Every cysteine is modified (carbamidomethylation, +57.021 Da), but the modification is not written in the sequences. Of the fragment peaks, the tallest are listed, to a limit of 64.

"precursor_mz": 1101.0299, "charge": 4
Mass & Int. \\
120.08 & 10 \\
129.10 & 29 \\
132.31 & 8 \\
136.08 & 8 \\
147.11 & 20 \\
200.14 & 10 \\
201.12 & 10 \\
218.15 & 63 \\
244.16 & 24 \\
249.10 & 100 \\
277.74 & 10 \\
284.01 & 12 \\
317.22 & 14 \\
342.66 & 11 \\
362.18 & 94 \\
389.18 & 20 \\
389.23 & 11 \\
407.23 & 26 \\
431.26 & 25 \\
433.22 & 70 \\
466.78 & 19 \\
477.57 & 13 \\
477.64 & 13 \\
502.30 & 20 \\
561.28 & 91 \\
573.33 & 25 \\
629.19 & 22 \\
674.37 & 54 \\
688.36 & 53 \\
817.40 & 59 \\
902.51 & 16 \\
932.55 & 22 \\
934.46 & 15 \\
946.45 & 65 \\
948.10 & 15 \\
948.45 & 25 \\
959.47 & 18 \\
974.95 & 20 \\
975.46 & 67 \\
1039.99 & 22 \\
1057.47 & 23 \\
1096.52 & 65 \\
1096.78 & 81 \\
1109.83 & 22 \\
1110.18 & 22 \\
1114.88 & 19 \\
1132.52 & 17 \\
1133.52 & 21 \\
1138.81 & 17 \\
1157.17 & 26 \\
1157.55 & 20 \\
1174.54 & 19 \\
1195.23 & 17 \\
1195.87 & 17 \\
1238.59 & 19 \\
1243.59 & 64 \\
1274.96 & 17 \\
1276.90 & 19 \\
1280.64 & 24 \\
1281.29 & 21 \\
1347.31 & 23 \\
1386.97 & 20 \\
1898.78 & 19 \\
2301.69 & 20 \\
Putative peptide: QVTPGMMKNKQDSLQEYLERQHLAQLCDIEEDAANVAK, probability 90%
Mods: only the fixed ones; Chemical formula: C185H302N54O64S3; Share of listed intensity explained: 34%; Cleavages seen: 12 of 37; From protein: Thioredoxin domain-containing protein 3 (NME8, Q8N427); Residues: 261-298; Taxon: Homo sapiens
Peak identities: 147.11: y1+; 218.15: y2+; 317.22: y3+; 431.26: y4+; 502.30: y5+; 573.33: y6+; 688.36: y7+; 817.40: y8+; 946.45: y9+; 1174.54: y11+; 948.45: y24+++; 1114.88: b28+++; 1238.59: b31+++; 129.10: y1-H2O+; 201.12: y2-NH3+; 200.14: a2+; 1096.52: prec-H2O++++; 1096.78: prec-NH3++++; 136.08: immonium Y

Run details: The sample was prepared from Homo sapiens. Ion dissociation was performed by HCD.